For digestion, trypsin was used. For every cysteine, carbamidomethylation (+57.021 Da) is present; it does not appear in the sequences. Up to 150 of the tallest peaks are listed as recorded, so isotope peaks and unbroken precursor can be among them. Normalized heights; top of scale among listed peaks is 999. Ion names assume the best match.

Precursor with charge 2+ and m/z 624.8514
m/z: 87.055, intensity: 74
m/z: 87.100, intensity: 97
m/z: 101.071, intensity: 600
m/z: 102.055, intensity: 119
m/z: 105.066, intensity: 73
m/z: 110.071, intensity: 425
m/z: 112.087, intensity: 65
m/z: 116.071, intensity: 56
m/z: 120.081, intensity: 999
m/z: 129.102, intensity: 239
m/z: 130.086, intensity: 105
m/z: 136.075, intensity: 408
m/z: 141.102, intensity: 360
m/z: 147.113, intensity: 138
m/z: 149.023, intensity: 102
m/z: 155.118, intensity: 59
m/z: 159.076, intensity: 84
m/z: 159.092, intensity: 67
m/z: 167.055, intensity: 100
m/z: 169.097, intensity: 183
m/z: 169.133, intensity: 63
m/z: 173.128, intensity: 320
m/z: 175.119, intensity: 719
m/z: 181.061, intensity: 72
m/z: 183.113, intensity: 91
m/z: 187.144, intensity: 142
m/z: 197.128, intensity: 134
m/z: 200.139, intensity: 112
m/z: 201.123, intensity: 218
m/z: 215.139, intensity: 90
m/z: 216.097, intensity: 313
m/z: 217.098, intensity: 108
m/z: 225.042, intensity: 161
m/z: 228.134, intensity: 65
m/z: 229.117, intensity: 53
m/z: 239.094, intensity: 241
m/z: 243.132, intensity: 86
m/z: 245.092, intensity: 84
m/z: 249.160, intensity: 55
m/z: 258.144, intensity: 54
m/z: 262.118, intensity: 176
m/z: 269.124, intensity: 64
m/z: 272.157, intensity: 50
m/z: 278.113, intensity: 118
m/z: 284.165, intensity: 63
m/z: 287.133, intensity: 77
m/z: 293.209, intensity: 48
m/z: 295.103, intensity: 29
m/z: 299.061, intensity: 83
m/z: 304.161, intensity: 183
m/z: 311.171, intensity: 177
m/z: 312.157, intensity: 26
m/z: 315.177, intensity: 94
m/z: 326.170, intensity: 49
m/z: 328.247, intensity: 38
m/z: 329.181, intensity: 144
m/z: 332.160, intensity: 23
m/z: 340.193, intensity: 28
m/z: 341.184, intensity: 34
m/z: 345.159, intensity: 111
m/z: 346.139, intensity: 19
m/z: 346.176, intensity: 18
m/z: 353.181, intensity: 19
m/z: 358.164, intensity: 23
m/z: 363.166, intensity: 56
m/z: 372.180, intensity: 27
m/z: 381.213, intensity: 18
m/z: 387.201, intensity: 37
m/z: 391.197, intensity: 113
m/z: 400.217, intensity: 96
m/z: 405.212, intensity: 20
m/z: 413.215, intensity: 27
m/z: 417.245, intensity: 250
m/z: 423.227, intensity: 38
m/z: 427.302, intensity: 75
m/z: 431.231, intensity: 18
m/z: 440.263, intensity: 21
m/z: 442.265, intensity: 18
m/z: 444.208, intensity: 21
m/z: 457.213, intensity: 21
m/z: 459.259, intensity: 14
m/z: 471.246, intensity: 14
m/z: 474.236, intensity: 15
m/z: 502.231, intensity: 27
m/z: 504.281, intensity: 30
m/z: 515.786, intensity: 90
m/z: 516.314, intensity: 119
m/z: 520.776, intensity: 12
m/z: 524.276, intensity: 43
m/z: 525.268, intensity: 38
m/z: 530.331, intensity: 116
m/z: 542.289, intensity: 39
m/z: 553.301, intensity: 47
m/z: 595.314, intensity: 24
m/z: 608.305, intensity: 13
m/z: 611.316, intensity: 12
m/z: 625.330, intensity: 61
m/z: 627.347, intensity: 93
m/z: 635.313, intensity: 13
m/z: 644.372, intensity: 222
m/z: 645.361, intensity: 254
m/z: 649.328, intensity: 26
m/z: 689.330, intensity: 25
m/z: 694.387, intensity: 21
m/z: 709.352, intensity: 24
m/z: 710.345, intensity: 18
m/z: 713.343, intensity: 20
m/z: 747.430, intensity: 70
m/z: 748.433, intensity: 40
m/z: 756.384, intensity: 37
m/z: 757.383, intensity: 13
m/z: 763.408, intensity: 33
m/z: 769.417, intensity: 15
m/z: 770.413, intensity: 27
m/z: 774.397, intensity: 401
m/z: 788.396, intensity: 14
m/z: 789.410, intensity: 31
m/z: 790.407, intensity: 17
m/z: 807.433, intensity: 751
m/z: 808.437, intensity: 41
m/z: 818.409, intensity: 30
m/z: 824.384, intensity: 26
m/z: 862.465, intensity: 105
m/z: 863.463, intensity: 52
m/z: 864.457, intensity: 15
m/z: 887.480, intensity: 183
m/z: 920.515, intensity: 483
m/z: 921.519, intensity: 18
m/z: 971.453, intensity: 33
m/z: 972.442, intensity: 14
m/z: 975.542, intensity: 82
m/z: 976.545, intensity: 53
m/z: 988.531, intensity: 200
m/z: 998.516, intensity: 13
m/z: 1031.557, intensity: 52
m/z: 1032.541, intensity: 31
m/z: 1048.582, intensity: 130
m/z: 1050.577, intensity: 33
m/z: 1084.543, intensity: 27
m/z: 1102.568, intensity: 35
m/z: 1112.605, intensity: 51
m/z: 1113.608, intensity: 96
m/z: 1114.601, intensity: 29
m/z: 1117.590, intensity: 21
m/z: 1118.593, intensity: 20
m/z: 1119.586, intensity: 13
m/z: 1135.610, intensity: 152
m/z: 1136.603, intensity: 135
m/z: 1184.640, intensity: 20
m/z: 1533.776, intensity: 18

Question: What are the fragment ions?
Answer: {"175.119": "y1", "304.161": "y2", "417.245": "y3", "530.331": "y4", "644.372": "y5", "807.433": "y6", "920.515": "y7", "1048.582": "y8", "1135.610": "y9", "201.123": "b2", "329.181": "b3", "442.265": "b4", "287.133": "y2-NH3", "400.217": "y3-NH3", "627.347": "y5-NH3", "1031.557": "y8-NH3", "515.786": "y8-H2O 2+", "1117.590": "y9-H2O", "183.113": "b2-H2O", "311.171": "b3-H2O", "312.157": "b3-NH3", "173.128": "a2", "391.197": "internal LYN", "405.212": "internal QLY", "504.281": "internal LYNI", "87.055": "imm. N", "101.071": "imm. Q", "102.055": "imm. E", "112.087": "imm. R-NH3", "136.075": "imm. Y", "808.437": "y6 iso1", "921.519": "y7 iso1", "1118.593": "y9-H2O iso1", "1136.603": "y9 iso1"}

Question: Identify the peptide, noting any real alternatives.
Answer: ISQLYNILER
Chance of being right: 99%

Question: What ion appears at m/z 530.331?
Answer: Ion: y4. m/z: 530.331. Corresponds to the last 4 residues (ILER), charge 1+.